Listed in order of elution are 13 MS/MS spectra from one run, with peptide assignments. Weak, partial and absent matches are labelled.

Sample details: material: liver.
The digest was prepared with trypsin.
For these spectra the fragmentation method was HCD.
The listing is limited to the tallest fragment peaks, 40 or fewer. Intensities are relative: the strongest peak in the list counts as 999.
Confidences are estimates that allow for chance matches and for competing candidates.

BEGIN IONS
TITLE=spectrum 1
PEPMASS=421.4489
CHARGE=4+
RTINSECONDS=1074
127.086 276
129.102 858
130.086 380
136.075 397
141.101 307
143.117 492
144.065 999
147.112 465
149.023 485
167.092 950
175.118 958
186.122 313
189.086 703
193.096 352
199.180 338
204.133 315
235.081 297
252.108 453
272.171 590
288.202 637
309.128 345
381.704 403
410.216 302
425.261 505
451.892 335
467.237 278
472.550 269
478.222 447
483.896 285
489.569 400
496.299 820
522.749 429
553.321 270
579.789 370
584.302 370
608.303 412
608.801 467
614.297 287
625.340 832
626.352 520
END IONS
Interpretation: DTNHGPQNH[Carbamidomethyl]EAHLR
Posterior probability: 0.55
Not ruled out: [Carbamidomethyl]-DTNHGPQNHEAHLR - 0.15
Peak assignments for the leading candidate:
* 175.12 = y1
* 189.09 = a2
* 288.20 = y2
* 309.13 = int(NHG)
* 410.22 = y6^2+
* 425.26 = y3
* 467.24 = y7^2+
* 489.57 = y12^3+
* 496.30 = y4
* 522.75 = y8-17^2+
* 579.79 = y9^2+
* 608.30 = y10^2+
* 608.80 = y10^2+ isotope
* 625.34 = y5

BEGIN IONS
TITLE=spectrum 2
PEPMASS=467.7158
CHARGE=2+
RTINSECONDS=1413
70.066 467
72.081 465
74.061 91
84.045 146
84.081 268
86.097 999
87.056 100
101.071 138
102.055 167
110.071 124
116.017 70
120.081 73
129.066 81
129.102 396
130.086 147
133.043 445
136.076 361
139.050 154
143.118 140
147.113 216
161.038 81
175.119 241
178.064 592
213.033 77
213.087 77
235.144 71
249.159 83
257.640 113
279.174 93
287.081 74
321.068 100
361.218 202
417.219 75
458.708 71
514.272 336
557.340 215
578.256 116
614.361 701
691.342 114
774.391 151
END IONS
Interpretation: C[Carbamidomethyl]C[Carbamidomethyl]GPVSVR
Posterior probability: 0.99
Peak assignments:
* 70.07 = imm. P
* 72.08 = imm. V
* 133.04 = a1
* 175.12 = y1
* 279.17 = y5^2+
* 321.07 = b2
* 361.22 = y3
* 458.71 = p-18^2+
* 557.34 = y5
* 614.36 = y6
* 774.39 = y7

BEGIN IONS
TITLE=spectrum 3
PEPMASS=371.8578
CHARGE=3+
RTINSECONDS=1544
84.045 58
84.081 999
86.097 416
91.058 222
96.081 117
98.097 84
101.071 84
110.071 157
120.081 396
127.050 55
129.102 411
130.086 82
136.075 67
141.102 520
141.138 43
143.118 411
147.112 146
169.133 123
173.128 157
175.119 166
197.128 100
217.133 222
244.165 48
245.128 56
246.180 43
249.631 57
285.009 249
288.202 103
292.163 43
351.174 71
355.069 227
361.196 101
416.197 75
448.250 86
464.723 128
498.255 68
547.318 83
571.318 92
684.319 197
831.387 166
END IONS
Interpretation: not identified

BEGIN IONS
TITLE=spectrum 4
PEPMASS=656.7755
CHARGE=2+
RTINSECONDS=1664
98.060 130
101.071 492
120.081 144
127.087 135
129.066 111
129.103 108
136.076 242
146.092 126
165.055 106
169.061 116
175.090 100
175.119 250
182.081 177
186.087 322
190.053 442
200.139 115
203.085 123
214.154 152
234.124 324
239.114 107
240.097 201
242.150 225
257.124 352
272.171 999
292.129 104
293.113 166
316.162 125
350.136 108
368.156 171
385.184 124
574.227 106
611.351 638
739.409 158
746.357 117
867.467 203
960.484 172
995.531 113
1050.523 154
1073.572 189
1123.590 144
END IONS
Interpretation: AMANC[Carbamidomethyl]QAAQGQY
Posterior probability: 0.60
Peak assignments:
* 101.07 = imm. Q
* 136.08 = imm. Y
* 175.09 = a2
* 182.08 = y1
* 203.09 = b2
* 292.13 = y2-18
* 293.11 = y2-17
* 350.14 = y3-17

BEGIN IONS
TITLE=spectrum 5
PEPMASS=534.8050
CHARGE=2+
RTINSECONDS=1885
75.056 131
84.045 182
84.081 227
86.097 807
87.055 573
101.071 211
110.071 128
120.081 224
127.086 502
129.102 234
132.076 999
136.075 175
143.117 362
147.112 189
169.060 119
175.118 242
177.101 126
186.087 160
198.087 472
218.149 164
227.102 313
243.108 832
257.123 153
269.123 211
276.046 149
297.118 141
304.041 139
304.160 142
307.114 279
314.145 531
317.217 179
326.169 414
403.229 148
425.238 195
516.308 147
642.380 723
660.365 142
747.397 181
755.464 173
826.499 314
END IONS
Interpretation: [Carbamidomethyl]-GQALPEVVAK
Posterior probability: 0.70
Peak assignments:
* 84.05 = imm. E-18
* 84.08 = imm. K-17
* 86.10 = imm. L/I
* 87.06 = a1
* 101.07 = imm. Q
* 129.10 = y1-18
* 147.11 = y1
* 218.15 = y2
* 243.11 = b2
* 297.12 = b3-17
* 314.15 = b3
* 317.22 = y3
* 326.17 = int(PEV)
* 425.24 = int(PEVV)
* 642.38 = y6
* 755.46 = y7
* 826.50 = y8

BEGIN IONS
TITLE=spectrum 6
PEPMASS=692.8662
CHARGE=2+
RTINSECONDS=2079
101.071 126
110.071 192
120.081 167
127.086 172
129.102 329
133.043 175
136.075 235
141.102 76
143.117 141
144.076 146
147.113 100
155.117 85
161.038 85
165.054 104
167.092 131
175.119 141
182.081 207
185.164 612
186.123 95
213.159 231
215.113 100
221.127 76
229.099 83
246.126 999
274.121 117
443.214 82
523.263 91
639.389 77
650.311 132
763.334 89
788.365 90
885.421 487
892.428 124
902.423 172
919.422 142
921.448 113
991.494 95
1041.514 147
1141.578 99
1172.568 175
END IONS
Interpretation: LVSGIQHPGSAGVY
Posterior probability: 0.55
Peak assignments:
* 101.07 = imm. Q
* 110.07 = imm. H
* 136.08 = imm. Y
* 182.08 = y1
* 185.16 = a2
* 213.16 = b2
* 650.31 = y7
* 1172.57 = y12

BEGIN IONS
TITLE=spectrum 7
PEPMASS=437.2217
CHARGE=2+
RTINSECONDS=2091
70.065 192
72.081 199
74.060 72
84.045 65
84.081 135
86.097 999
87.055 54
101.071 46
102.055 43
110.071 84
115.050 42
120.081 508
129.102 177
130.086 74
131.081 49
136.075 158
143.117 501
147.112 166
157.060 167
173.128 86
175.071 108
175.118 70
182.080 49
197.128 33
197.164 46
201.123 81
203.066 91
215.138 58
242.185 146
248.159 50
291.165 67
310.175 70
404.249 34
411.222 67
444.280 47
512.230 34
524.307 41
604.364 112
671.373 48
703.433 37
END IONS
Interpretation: SDFLTYK
Posterior probability: 0.90
Peak assignments:
* 74.06 = imm. T
* 84.08 = imm. K-17
* 86.10 = imm. L/I
* 120.08 = imm. F
* 129.10 = y1-18
* 130.09 = y1-17
* 136.08 = imm. Y
* 147.11 = y1
* 175.07 = a2
* 197.13 = int(LT-18)
* 203.07 = b2
* 215.14 = int(LT)
* 310.18 = y2
* 411.22 = y3
* 524.31 = y4
* 671.37 = y5

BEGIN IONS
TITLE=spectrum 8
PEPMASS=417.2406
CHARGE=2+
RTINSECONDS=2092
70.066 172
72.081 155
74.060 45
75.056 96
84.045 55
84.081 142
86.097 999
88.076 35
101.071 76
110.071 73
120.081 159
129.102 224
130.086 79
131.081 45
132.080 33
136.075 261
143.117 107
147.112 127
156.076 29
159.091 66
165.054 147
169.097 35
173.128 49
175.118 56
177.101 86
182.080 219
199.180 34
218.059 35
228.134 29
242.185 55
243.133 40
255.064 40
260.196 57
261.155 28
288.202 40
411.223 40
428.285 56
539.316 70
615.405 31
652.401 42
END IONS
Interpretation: unknown

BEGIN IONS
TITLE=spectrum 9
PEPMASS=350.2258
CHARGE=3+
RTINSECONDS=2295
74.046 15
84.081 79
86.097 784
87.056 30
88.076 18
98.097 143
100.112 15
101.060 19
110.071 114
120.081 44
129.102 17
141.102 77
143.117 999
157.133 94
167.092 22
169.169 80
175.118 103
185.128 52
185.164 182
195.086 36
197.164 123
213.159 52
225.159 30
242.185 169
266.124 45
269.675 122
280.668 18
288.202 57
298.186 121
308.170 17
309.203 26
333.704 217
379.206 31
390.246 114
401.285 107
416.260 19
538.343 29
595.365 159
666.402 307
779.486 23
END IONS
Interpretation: unidentified

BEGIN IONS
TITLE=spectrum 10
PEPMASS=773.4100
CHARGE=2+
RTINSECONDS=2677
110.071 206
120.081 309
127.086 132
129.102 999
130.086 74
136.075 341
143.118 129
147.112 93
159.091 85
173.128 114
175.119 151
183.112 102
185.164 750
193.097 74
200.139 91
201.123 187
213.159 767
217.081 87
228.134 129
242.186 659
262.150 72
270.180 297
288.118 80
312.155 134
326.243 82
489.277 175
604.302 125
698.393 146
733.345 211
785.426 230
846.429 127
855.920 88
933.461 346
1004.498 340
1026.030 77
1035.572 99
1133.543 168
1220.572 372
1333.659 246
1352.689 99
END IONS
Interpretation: LVLSEASLEDLNSR
Posterior probability: 0.99
Peak assignments:
* 173.13 = int(LS-28)
* 175.12 = y1
* 183.11 = int(LS-18)
* 185.16 = a2
* 200.14 = int(LN-28)
* 201.12 = int(LS)
* 213.16 = b2
* 217.08 = int(SE)
* 228.13 = int(LN)
* 262.15 = y2
* 288.12 = int(SEA)
* 326.24 = b3
* 489.28 = y4
* 604.30 = y5
* 733.35 = y6
* 846.43 = y7
* 933.46 = y8
* 1004.50 = y9
* 1133.54 = y10
* 1220.57 = y11
* 1333.66 = y12

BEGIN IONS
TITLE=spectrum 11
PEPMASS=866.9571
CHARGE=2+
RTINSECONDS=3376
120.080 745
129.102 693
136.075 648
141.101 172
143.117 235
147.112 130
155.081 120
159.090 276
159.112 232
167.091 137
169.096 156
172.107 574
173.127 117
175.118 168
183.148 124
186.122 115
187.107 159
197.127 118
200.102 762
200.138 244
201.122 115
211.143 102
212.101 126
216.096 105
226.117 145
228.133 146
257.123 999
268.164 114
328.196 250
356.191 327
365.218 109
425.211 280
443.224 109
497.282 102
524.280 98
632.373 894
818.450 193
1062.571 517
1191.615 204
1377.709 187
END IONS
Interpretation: [Carbamidomethyl]-AAGVSVEPFWPGLFAK
Posterior probability: 0.70
Peak assignments:
* 120.08 = imm. F
* 129.10 = y1-18
* 147.11 = y1
* 155.08 = int(PG)
* 159.09 = imm. W
* 159.11 = int(VS-28)
* 169.10 = int(VS-18)
* 172.11 = a2
* 187.11 = int(VS)
* 200.10 = b2
* 200.14 = y2-18
* 201.12 = y2-17
* 228.13 = int(AGV)
* 257.12 = b3
* 268.16 = int(PGL)
* 328.20 = a4
* 356.19 = b4
* 365.22 = y3
* 425.21 = b5-18
* 443.22 = b5
* 524.28 = b6-18
* 632.37 = y6
* 818.45 = y7
* 1062.57 = y9
* 1191.62 = y10
* 1377.71 = y12

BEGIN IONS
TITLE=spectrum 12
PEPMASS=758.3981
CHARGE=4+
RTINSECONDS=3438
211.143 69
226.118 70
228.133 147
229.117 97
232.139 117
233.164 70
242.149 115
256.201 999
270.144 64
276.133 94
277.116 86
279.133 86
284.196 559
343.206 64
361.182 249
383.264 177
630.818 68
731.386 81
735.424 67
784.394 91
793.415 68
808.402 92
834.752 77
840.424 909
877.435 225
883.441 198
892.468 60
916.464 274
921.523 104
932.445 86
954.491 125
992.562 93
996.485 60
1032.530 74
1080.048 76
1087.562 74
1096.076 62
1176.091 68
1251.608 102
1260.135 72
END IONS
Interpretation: [Carbamidomethyl]-ILVEPAC[Carbamidomethyl]GAALAAVYSRVVC[Carbamidomethyl]RLQDEGR
Posterior probability: 0.35
Peak assignments:
* 229.12 = int(VE)
* 232.14 = y2
* 242.15 = int(LQ)
* 256.20 = a2
* 284.20 = b2
* 343.21 = int(SRV)
* 361.18 = y3
* 383.26 = b3
* 784.39 = y21^3+
* 840.42 = b7
* 883.44 = y24^3+
* 916.46 = y25^3+
* 1087.56 = y20-17^2+
* 1096.08 = y20^2+
* 1176.09 = y21^2+
* 1251.61 = y23-17^2+
* 1260.14 = y23^2+

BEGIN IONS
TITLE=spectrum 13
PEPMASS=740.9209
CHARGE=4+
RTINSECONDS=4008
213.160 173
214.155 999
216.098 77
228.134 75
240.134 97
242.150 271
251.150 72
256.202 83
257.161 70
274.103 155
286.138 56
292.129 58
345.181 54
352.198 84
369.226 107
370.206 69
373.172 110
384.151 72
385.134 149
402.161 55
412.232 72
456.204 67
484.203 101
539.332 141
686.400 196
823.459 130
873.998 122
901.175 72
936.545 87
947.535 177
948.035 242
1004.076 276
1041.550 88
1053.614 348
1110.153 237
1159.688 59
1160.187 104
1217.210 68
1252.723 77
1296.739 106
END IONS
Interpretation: [Carbamidomethyl]-ALQSADVIVLFGARLNWILHFGLPPR
Posterior probability: 0.60
Peak assignments:
* 213.16 = int(VI)
* 214.16 = a2
* 216.10 = int(QS)
* 228.13 = int(LN)
* 242.15 = b2
* 251.15 = int(LH)
* 274.10 = int(SAD)
* 286.14 = int(ADV)
* 352.20 = b3-18
* 369.23 = y3
* 370.21 = b3
* 373.17 = int(SADV)
* 402.16 = int(QSAD)
* 412.23 = y7^2+
* 539.33 = y5
* 686.40 = y6
* 823.46 = y7
* 874.00 = y15^2+
* 936.55 = y8
* 947.54 = y16^2+
* 948.04 = y16^2+ isotope
* 1004.08 = y17^2+
* 1053.61 = y18^2+
* 1110.15 = y19^2+
* 1159.69 = y20^2+
* 1160.19 = y20^2+ isotope
* 1217.21 = y21^2+
* 1252.72 = y22^2+
* 1296.74 = b23^2+